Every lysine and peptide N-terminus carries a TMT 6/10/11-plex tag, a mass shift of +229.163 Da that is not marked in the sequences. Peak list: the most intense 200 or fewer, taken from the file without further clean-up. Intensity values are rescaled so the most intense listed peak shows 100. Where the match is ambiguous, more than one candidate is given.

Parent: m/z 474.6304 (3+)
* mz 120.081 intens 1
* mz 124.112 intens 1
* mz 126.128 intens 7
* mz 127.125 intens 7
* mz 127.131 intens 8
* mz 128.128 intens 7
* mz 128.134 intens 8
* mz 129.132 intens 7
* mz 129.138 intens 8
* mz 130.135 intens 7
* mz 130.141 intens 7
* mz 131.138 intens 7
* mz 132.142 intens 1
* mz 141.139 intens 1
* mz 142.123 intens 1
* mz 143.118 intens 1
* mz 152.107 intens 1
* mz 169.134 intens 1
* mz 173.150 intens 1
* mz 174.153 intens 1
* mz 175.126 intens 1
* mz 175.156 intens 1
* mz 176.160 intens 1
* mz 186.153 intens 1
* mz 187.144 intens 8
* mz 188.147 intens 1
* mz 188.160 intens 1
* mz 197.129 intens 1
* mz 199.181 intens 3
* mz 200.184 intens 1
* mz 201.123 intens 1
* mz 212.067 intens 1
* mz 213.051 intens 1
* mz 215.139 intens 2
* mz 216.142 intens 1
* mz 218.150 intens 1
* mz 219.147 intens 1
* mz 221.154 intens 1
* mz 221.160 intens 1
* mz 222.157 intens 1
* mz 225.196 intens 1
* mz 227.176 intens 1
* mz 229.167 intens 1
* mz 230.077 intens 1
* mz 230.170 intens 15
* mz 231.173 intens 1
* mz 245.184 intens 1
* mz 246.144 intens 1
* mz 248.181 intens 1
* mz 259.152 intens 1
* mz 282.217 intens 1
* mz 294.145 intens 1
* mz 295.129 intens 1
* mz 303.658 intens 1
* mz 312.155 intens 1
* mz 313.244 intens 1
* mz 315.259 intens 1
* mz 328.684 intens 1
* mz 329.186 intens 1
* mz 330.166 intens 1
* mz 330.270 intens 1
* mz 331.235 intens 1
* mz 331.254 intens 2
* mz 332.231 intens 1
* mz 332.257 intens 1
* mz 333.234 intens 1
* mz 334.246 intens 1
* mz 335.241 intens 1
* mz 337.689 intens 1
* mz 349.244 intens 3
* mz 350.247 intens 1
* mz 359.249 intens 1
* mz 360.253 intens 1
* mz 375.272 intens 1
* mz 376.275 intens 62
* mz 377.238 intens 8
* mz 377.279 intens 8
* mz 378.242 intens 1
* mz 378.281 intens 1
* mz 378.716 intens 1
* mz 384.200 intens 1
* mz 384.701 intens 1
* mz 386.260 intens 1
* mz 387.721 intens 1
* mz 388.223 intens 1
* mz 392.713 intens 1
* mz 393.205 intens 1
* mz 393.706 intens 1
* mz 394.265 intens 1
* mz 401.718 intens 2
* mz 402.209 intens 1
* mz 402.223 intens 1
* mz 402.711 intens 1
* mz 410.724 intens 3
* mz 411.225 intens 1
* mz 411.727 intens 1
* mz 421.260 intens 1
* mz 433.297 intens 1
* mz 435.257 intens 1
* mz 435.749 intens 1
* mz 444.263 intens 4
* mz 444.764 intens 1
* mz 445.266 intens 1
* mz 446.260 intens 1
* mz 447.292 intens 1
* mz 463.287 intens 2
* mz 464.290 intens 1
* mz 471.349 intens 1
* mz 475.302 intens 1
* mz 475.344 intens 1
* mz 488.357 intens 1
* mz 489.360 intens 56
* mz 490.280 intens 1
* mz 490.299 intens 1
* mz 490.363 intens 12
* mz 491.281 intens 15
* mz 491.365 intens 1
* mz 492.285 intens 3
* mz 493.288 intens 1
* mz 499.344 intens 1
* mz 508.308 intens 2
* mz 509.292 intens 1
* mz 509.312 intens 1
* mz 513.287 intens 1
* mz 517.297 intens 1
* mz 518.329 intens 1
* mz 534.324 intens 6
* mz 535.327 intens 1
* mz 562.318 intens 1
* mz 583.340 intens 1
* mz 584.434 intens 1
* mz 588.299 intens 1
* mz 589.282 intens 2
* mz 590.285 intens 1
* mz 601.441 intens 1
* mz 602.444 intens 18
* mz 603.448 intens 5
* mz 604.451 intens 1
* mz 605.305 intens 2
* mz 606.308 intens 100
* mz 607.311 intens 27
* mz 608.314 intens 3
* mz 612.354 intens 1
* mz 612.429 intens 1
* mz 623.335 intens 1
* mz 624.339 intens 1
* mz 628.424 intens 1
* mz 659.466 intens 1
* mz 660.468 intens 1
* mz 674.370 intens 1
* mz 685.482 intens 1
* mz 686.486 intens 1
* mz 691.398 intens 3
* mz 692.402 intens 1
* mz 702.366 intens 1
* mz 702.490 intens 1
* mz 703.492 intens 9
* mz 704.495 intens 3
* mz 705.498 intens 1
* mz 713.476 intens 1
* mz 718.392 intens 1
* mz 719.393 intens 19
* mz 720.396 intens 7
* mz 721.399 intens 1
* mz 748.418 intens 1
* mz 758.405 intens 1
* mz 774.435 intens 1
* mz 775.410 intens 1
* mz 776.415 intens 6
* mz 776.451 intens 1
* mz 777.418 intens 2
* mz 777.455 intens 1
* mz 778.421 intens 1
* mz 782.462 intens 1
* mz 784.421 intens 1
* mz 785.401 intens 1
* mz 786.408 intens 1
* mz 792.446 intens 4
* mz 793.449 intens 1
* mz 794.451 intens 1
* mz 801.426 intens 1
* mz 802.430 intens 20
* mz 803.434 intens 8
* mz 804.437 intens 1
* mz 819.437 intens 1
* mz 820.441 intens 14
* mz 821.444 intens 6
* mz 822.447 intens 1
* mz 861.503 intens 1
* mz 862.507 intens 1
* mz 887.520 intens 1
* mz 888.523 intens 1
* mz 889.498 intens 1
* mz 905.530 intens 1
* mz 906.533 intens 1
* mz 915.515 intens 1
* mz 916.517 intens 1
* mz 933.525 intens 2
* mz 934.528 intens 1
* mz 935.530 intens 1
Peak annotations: 120.08 (F immonium), 126.13 (reporter ion), 127.13 (reporter ion), 127.13 (reporter ion), 128.13 (reporter ion), 128.13 (reporter ion), 129.13 (reporter ion), 129.14 (reporter ion), 130.14 (reporter ion), 130.14 (reporter ion), 131.14 (reporter ion), 132.14 (reporter ion isotope), 187.14 (int. LT-28), 188.15 (int. LT-28 isotope), 197.13 (int. LT-18), 199.18 (int. LI-28), 200.18 (int. LI-28 isotope), 215.14 (int. LT), 216.14 (int. LT isotope), 227.18 (int. LI), 230.08 (int. ND), 230.17 (whole tag), 231.17 (whole tag isotope), 245.18 (y(2)^2), 312.16 (int. DLT-18), 330.17 (int. DLT), 349.24 (a(1)), 350.25 (a(1) isotope), 359.25 (y(1)-17), 360.25 (y(1)-17 isotope), 376.28 (y(1)), 377.24 (b(1)), 377.28 (y(1) isotope), 378.24 (b(1) isotope), 378.28 (y(1) 2nd isotope), 463.29 (a(2)), 464.29 (a(2) isotope), 471.35 (y(2)-18), 489.36 (y(2)), 490.36 (y(2) isotope), 491.28 (b(2)), 491.37 (y(2) 2nd isotope), 492.29 (b(2) isotope), 493.29 (b(2) 2nd isotope), 584.43 (y(3)-18), 588.30 (b(3)-18), 589.28 (b(3)-17), 590.29 (b(3)-17 isotope), 602.44 (y(3)), 603.45 (y(3) isotope), 604.45 (y(3) 2nd isotope), 606.31 (b(3)), 607.31 (b(3) isotope), 608.31 (b(3) 2nd isotope), 685.48 (y(4)-18), 686.49 (y(4)-18 isotope), 691.40 (a(4)), 692.40 (a(4) isotope), 702.37 (b(4)-17), 703.49 (y(4)), 704.50 (y(4) isotope), 705.50 (y(4) 2nd isotope), 719.39 (b(4)), 720.40 (b(4) isotope), 721.40 (b(4) 2nd isotope), 792.45 (a(5)), 793.45 (a(5) isotope), 794.45 (a(5) 2nd isotope), 802.43 (b(5)-18), 803.43 (b(5)-18 isotope), 804.44 (b(5)-18 2nd isotope), 820.44 (b(5)), 821.44 (b(5) isotope), 822.45 (b(5) 2nd isotope), 905.53 (a(6)), 906.53 (a(6) isotope), 915.52 (b(6)-18), 916.52 (b(6)-18 isotope), 933.53 (b(6)), 934.53 (b(6) isotope), 935.53 (b(6) 2nd isotope)
Interpretation: FNDLTLIK
Confidence: 99%
Alternative assignments: none close
Modifications: only the fixed ones; Precursor mass error: -0.1 ppm; Residues whose order the peaks leave open: none

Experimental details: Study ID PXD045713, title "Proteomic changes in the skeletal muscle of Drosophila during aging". The biological material was derived from Drosophila melanogaster. Sample conditions: run type: fraction series; strain: w1118; material: thorax (skeletal muscle), male; mixed conditions: age 1 week and 8 weeks; fraction: 6. Protease used: trypsin. The instrument in this experiment was Orbitrap Fusion; ions were fragmented by HCD.